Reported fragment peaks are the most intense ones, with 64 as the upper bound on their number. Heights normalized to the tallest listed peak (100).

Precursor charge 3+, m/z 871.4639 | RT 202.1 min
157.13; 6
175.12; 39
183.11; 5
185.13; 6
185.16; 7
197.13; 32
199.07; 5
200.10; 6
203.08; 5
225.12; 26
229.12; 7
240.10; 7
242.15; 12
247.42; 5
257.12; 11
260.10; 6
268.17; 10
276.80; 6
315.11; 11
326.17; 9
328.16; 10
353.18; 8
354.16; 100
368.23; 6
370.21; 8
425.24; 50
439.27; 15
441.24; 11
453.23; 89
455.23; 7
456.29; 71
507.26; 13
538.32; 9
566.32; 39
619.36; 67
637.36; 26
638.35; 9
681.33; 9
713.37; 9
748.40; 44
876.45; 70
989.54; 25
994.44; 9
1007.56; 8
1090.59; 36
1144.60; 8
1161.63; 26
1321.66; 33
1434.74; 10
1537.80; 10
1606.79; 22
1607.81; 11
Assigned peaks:
b3	354.16
b4	453.23
y4	456.29
y7	876.45
y5	619.36
a4	425.24
y6	748.40
b5	566.32
y1	175.12
y9	1090.59
y11	1321.66
a2	197.13
b2	225.12
b6	637.36
y10	1161.63
y8	989.54
b15-NH3	1606.79
y4-NH3	439.27
int(QI)	242.15
int(QQ)	257.12
int(LAQQ)	441.24
int(AQQ)	328.16
y12	1434.74
a5	538.32
a3	326.17
int(QQI)	370.21
y10-NH3	1144.60
int(EV)	229.12
int(AQ)	200.10
int(LA-CO)	157.13
int(LA)	185.13
Ranked matches:
1) (pyro)-QLEVLAQQIATLC(cam)ATLQEYPAIR, probability 0.99
Mods: cyclisation to pyroglutamate on the N-terminus and carbamidomethylation on C13
Matched intensity: 85%
Bonds covered: 15 of 22
Protein: Syntaxin-binding protein 2 (STXBP2, Q15833)
Position in protein: 168-190
Protein's organism: Homo sapiens
Measured neutral mass: 2611.370 Da
Residues whose order the peaks leave open: Q1-L2, Q7-T11, P20-I22

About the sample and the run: The origin of the sample is Homo sapiens. Sample details: strain: HEK-293; material: cells; method: Q Exactive shotgun LC-MS/MS. Proteolysis: trypsin. These are HCD spectra.